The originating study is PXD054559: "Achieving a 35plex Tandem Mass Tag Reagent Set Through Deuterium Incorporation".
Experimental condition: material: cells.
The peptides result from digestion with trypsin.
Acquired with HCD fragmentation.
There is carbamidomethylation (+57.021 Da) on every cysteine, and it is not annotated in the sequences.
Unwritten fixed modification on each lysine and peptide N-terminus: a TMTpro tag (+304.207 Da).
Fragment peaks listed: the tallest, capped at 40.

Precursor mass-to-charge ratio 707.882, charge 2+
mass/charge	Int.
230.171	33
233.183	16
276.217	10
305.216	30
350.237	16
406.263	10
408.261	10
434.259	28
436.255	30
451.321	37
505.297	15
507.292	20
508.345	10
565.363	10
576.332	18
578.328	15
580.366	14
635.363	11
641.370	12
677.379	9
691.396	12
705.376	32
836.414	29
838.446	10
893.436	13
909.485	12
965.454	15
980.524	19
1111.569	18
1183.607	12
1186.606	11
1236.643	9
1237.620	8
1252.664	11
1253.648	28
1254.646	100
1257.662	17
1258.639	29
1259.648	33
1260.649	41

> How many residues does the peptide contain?
It contains 7 residues.

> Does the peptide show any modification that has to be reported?
Nope.

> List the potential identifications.
MAACPEK, fairly high, 90%

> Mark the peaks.
305.216 is cleaved tag; 408.261 is a1; 436.255 is b1; 451.321 is y1; 507.292 is b2; 578.328 is b3; 580.366 is y2

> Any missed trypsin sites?
No.

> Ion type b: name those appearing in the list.
b1, b2 and b3.

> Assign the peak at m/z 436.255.
Peak m/z 436.255 -> b1: the first residue (M), charge 1+.

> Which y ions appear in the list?
y1 and y2.